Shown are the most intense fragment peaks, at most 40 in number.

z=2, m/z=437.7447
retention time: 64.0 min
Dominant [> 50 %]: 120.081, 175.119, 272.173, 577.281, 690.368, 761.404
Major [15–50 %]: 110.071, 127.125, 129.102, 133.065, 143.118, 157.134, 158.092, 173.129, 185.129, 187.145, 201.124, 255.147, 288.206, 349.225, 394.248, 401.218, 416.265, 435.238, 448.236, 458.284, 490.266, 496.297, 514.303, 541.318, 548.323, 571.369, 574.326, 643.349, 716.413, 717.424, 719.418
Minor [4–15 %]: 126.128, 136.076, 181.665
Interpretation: LAIEC[+57.0215]LR, firm
Modifications: carbamidomethylation on C5 | Explained intensity: 36% | Bond coverage: 6 of 6 | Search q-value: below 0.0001
Labelled peaks: 157.134 -> a2 | 158.092 -> y1-17 | 175.119 -> y1 | 185.129 -> b2 | 288.206 -> y2 | 448.236 -> y3 | 577.281 -> y4 | 690.368 -> y5 | 761.404 -> y6

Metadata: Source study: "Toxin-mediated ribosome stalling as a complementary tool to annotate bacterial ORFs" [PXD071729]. Biological source: Mycobacterium tuberculosis H37Rv. Protein cleavage by trypsin. The mass spectrometer used for acquisition was Orbitrap Eclipse.